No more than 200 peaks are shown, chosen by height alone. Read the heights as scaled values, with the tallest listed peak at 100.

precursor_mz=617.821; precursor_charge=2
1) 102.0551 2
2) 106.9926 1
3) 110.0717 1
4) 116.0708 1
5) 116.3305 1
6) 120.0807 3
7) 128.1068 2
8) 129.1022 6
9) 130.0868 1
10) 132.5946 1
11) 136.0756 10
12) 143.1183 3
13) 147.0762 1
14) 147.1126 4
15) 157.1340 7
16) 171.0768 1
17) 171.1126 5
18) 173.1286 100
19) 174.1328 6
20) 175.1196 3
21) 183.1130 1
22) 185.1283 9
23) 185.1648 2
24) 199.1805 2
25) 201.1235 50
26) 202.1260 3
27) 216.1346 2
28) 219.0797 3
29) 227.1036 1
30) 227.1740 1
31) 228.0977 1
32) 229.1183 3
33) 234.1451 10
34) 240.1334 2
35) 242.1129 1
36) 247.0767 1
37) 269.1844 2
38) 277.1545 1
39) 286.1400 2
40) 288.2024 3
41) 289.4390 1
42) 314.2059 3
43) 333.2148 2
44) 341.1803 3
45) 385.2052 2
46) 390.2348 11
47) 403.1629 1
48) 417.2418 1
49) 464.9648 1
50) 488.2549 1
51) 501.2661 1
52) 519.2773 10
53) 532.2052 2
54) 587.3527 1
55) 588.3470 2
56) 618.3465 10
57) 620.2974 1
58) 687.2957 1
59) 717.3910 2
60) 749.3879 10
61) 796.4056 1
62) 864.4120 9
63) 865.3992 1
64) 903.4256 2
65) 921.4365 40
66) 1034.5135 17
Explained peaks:
  147.1126 y(1) +K
  234.1451 y(2) +S
  333.2148 y(3) +V
  390.2348 y(4) +G
  519.2773 y(5) +E
  749.3879 y(7) +MV
  864.4120 y(8) +N[Deamidated]
  921.4365 y(9) +G
  1034.5135 y(10) +L
  201.1235 b(2) +SL
  314.2059 b(3) +L
  129.1022 y(1)-H2O
  130.0868 y(1)-NH3
  216.1346 y(2)-H2O
  501.2661 y(5)-H2O
  903.4256 y(9)-H2O
  183.1130 b(2)-H2O
  173.1286 a(2)
  143.1183 int LG-CO
  171.1126 int LG
  199.1805 int LL-CO
  219.0797 int N[Deamidated]M-CO
  227.1740 int LL
  229.1183 int VE
  247.0767 int N[Deamidated]M
  286.1400 int LGN[Deamidated]
  385.2052 int VEGV
  403.1629 int GN[Deamidated]MV
  102.0551 immonium E
  174.1328 a(2)+i
  202.1260 b(2)+i
Peptide: SLLGN[Deamidated]MVEGVSK
Probability correct: 99%
Protein: Large ribosomal subunit protein uL6 (rplF, P46898) | Protein positions: 71-82 | Precursor neutral mass: 1233.627 Da | Order taken from the database: S1-L2, M6-V7

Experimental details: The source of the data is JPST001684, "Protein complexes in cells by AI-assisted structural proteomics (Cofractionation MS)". organism=Bacillus subtilis subsp. subtilis str. 168. Protein digestion was performed with trypsin. Instrument of acquisition: Q Exactive.